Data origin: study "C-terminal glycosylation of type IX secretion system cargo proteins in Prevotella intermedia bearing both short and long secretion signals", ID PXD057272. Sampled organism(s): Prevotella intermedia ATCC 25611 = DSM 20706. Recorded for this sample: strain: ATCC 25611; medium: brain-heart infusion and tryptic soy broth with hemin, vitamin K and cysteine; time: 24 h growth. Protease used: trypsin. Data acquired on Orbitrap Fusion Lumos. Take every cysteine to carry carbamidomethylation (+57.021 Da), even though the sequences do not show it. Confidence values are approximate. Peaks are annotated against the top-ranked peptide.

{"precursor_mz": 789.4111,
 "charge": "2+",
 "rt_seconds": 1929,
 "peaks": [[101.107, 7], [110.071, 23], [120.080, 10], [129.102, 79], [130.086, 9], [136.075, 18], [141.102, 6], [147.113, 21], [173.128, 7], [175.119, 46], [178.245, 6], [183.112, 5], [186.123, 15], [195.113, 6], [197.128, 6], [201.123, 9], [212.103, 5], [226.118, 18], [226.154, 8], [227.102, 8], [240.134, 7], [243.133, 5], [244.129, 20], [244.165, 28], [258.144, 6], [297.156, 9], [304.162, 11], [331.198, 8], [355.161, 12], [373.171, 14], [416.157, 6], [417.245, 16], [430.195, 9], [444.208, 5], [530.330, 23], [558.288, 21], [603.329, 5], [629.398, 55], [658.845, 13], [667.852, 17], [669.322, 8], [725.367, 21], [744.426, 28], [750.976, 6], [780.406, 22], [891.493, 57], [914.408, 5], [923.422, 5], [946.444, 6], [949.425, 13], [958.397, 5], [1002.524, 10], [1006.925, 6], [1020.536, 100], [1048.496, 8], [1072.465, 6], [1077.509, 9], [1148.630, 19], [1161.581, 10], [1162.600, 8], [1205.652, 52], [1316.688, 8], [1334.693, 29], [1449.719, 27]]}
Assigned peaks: 175.119 is y1, 304.162 is y2, 417.245 is y3, 530.330 is y4, 629.398 is y5, 744.426 is y6, 891.493 is y7, 1020.536 is y8, 1148.630 is y9, 1205.652 is y10, 603.329 is y10^2, 1334.693 is y11, 667.852 is y11^2, 1449.719 is y12, 725.367 is y12^2, 244.129 is b2, 373.171 is b3, 430.195 is b4, 558.288 is b5, 949.425 is b8, 1048.496 is b9, 1161.581 is b10, 1002.524 is y8-H2O, 1316.688 is y11-H2O, 658.845 is y11-H2O^2, 226.118 is b2-H2O, 227.102 is b2-NH3, 355.161 is b3-H2O, 669.322 is b6-H2O, 101.107 is a1, 780.406 is parent-H2O^2, 186.123 is int(GK), 240.134 is int(KE-H2O), 243.133 is int(IE), 258.144 is int(KE), 444.208 is int(EGKE), 120.080 is immonium F
Possible peptides:
1. KDEGKEFDVLIER (confidence 0.99)
Formula: C69H112N18O24
Theoretical neutral mass: 1576.8097 Da
Error: -1.3 ppm
Bond coverage: 12 of 12
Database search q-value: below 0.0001
Source protein: tRNA-2-methylthio-N(6)-dimethylallyladenosine synthase (miaB, A0A2D3LI31)
Residues: 402-414
Measured neutral mass: 1576.808 Da